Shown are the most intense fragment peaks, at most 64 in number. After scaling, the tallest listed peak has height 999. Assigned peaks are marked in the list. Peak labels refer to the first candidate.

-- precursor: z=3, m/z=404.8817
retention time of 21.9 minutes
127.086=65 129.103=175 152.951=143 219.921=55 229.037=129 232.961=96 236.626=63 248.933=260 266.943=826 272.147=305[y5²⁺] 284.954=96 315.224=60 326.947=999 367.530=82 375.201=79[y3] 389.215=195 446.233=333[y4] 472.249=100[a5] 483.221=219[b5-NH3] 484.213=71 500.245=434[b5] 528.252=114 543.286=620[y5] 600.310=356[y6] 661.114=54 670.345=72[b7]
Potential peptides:
- KGEGQLGPAERA (0.90)
Modified residues: none | Calculated mass: 1211.6258 Da | Mass error: -2.1 ppm | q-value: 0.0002 | Protein match: Elongation factor 2 (EEF2, P13639) | Residues: 239-250 | Taxon: Homo sapiens

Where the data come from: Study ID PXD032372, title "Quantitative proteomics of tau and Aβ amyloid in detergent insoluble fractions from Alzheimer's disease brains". The sample derives from Homo sapiens. Conditions of this sample: material: frontal cortex; clinical group: Alzheimer's disease. Digestion of the proteins employed Lys-N. Instrument = Orbitrap Eclipse; fragmentation = HCD.